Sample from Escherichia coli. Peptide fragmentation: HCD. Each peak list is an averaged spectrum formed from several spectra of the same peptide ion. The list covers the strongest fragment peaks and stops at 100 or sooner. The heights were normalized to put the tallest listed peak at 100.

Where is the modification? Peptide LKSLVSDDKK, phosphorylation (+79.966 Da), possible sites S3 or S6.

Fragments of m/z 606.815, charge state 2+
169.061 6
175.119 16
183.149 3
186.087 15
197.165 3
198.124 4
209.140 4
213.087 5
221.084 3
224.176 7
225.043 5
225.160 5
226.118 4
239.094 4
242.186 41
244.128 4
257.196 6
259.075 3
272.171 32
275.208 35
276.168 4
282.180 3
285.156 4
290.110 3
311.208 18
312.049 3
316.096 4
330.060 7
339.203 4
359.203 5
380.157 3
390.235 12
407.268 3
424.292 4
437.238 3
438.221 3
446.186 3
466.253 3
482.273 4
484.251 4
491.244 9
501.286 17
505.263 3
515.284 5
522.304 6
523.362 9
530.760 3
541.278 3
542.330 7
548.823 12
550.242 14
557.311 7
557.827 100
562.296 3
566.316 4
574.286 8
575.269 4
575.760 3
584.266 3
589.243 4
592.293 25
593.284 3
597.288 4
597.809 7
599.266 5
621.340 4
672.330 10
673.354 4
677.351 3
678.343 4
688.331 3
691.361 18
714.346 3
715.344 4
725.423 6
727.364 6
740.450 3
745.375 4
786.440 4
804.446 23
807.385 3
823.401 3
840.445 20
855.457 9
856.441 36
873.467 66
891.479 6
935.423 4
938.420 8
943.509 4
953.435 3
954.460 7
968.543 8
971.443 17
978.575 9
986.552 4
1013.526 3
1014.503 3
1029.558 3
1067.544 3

Result: site S3, LKS[Phospho]LVSDDKK. Agreement with y5 at 592.293, b5 at 621.340 and y7 at 804.446 is found for S3 but not for S6.

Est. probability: 0.99
Labelled peaks: 557.827 = parent-H3PO4^2; 873.467 = y8-H3PO4; 242.186 = b2; 275.208 = y2; 592.293 = y5; 804.446 = y7; 840.445 = b8-H3PO4; 691.361 = y6; 311.208 = b3-H3PO4; 501.286 = y9-H3PO4^2; 971.443 = y8; 390.235 = y3; 523.362 = b5-H3PO4; 938.420 = b8; 968.543 = b9-H3PO4; 574.286 = y5-H2O; 224.176 = b2-H2O; 597.809 = parent-H2O^2; 725.423 = b7-H3PO4; 257.196 = y2-H2O; 225.160 = b2-NH3; 244.128 = int DK; 673.354 = y6-H2O; 424.292 = b4-H3PO4; 621.340 = b5; 575.269 = y5-NH3; 786.440 = y7-H2O; 953.435 = y8-H2O; 823.401 = b7; 505.263 = y4; 446.186 = int SDDK; 437.238 = y8-H3PO4^2; 380.157 = int S[Phospho]LV